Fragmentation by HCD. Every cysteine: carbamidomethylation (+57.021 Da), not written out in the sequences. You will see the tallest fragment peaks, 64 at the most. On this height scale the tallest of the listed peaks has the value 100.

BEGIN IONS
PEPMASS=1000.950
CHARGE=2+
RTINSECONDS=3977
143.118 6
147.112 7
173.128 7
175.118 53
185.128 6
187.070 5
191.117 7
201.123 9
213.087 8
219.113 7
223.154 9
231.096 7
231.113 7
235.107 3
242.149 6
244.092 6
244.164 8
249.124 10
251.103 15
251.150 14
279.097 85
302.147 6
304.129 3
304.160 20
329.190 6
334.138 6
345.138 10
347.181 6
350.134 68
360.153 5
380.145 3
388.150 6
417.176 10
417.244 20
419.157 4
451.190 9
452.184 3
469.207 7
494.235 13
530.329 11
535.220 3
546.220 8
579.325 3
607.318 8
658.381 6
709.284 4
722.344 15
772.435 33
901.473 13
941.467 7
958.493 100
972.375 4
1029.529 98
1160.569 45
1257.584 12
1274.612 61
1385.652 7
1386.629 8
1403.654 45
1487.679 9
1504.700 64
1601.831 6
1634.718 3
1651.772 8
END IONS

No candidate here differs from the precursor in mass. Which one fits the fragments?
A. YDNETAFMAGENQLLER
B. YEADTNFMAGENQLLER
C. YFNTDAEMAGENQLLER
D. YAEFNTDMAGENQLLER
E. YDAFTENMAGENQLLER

Answer: E
Matched b and y ions: 12 for A, 11 for B, 11 for C, 12 for D and 17 for E.

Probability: 0.99
Assignments: 175.118 y(1), 187.070 int(DA), 191.117 int(AF-CO), 213.087 int(TE-H2O), 219.113 int(AF), 231.096 int(TE), 231.113 int(FT-H2O), 242.149 int(QL), 244.092 int(EN), 249.124 int(FT), 251.103 a(2), 279.097 b(2), 304.160 y(2), 334.138 int(DAF), 345.138 int(TEN), 350.134 b(3), 417.244 y(3), 530.329 y(4), 658.381 y(5), 709.284 b(6)-H2O, 772.435 y(6), 901.473 y(7), 941.467 y(8)-NH3, 958.493 y(8), 972.375 b(8), 1029.529 y(9), 1160.569 y(10), 1257.584 y(11)-NH3, 1274.612 y(11), 1385.652 y(12)-H2O, 1386.629 y(12)-NH3, 1403.654 y(12), 1487.679 y(13)-NH3, 1504.700 y(13), 1651.772 y(14)